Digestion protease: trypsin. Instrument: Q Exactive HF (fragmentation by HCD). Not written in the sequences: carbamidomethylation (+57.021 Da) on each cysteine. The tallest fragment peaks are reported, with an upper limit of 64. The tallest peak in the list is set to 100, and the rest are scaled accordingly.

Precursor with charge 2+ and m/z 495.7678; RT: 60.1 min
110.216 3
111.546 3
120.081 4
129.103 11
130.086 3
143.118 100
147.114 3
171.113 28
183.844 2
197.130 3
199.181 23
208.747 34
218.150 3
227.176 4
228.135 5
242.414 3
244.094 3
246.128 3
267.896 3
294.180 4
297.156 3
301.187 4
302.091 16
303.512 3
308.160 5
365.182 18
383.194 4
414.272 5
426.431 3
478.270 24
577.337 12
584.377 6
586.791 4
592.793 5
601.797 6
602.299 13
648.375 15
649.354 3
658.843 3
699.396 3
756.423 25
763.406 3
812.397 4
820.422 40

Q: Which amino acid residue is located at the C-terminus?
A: K = lysine.

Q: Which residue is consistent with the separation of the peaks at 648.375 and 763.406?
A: The two peaks differ by 115.031; this matches aspartate (D), residue mass 115.027.

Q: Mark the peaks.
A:
* 147.11 = y1 +K
* 218.15 = y2 +A
* 365.18 = y3 +M[Oxidation]
* 478.27 = y4 +L
* 577.34 = y5 +V
* 648.38 = y6 +A
* 763.41 = y7 +D
* 820.42 = y8 +G
* 171.11 = b2 +GL
* 228.14 = b3 +G
* 129.10 = y1-H2O
* 130.09 = y1-NH3
* 301.19 = y3-CH4SO
* 414.27 = y4-CH4SO
* 584.38 = y6-CH4SO
* 756.42 = y8-CH4SO
* 143.12 = a2
* 244.09 = int GDA

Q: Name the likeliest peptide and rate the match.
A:
#1 GLGDAVLM[Oxidation]AK	0.99

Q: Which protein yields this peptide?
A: UTP--glucose-1-phosphate uridylyltransferase (BSQ50_08075, A0A3Q8CPG6, Liquorilactobacillus nagelii), residues 107 to 116; number of other genes with the same peptide: 1.